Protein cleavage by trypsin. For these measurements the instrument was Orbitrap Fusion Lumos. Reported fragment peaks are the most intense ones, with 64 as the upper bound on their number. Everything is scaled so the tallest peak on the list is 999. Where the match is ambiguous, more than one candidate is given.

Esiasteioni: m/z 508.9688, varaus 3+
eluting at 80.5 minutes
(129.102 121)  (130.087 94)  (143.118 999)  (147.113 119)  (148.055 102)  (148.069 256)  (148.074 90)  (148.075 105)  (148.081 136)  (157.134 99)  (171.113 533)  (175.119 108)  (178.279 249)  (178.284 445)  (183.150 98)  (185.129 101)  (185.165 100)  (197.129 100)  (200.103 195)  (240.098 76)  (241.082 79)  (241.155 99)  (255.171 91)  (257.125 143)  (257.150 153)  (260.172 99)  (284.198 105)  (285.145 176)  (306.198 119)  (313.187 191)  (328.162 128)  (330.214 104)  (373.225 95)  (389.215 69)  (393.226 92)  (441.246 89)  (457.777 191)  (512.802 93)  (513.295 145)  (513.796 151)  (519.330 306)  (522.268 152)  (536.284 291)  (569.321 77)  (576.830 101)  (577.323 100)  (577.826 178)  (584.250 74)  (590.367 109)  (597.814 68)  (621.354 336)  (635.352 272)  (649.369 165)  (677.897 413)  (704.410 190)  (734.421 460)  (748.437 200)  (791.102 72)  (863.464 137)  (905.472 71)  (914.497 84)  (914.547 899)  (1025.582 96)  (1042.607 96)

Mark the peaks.
147.113,y1 +K
519.330,y4 +PFK
260.172,y4²⁺
590.367,y5 +A
704.410,y6 +N
914.547,y8 +PI
457.777,y8²⁺
1042.607,y9 +Q
621.354,y11²⁺ +AQ
677.897,y12²⁺ +I
171.113,b2 +AV
284.198,b3 +I
129.102,y1-H2O
130.087,y1-NH3
1025.582,y9-NH3
513.295,y9-NH3²⁺
577.323,y10-NH3²⁺
143.118,a2
157.134,internal-IA-CO
185.129,internal-IA
200.103,internal-AQ
257.125,internal-QQ
313.187,internal-IAQ
328.162,internal-AQQ
373.225,internal-PFK
441.246,internal-IAQQ
513.796,y9-NH3²⁺ isotope

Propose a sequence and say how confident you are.
AVIAQQPINAPFKK
Conf.: very high

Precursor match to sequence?
Since the calculated m/z is 508.9681, the error works out to +1.4 ppm.